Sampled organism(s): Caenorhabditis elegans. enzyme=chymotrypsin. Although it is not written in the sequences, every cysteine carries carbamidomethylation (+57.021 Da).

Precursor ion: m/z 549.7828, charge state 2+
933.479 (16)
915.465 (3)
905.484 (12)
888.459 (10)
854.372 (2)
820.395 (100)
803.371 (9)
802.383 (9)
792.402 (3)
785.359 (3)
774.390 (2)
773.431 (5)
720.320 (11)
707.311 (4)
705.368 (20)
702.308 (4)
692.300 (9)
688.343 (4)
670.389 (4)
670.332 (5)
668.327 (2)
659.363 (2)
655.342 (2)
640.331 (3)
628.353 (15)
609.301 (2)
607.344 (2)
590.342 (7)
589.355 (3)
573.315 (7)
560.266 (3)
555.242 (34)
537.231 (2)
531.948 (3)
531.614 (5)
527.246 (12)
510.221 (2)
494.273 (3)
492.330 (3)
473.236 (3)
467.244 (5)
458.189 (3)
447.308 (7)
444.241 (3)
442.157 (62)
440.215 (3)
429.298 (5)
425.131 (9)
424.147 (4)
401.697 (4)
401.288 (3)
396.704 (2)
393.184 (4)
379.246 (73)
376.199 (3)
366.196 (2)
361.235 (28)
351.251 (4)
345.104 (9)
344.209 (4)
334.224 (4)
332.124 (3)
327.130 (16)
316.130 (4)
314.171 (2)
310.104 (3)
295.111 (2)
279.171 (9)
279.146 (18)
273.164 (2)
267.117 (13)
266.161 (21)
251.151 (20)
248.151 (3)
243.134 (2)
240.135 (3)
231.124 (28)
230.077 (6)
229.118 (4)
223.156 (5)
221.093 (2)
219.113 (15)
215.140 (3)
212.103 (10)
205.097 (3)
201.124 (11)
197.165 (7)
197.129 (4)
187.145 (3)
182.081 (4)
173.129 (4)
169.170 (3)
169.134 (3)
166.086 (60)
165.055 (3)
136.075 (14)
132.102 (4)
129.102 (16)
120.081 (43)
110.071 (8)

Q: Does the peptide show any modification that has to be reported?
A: Modifications to report: none.

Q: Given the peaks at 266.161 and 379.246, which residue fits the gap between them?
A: Subtraction gives 113.085, which matches the residue mass of leucine or isoleucine (L/I) (113.084).

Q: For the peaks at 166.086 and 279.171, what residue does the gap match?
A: Gap 113.085: leucine or isoleucine (L/I), residue mass 113.084.

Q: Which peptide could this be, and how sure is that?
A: KHLPNDDLF
Confidence: 99%

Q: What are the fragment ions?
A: 110.071 -> immonium H | 120.081 -> immonium F | 166.086 -> y1 | 201.124 -> internal DL-28 | 212.103 -> internal PN | 223.156 -> internal HL-28 | 229.118 -> internal DL | 230.077 -> internal ND | 248.151 -> b2-18 | 251.151 -> internal HL | 266.161 -> b2 | 279.171 -> y2 | 327.130 -> internal PND | 345.104 -> internal NDD | 351.251 -> a3 | 361.235 -> b3-18 | 379.246 -> b3 | 401.697 -> b7-18^2 | 440.215 -> internal LPND | 442.157 -> internal PNDD | 458.189 -> internal NDDL | 467.244 -> b8^2 | 555.242 -> internal PNDDL | 573.315 -> b5-17 | 590.342 -> b5 | 688.343 -> b6-17 | 702.308 -> y6-18 | 705.368 -> b6 | 720.320 -> y6 | 792.402 -> a7 | 802.383 -> b7-18 | 803.371 -> b7-17 | 820.395 -> b7 | 905.484 -> a8 | 915.465 -> b8-18 | 933.479 -> b8

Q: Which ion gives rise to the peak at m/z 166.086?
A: The identity of the m/z 166.086 peak is y1: the last residue (F), charge 1+.

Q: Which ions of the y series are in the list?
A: y1, y2 and y6.

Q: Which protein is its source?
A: Probable citrate synthase, mitochondrial (cts-1, P34575), residues 368 to 376.

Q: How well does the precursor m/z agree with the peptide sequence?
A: The theoretical value, m/z 549.7826, yields a relative error of +0.4 ppm.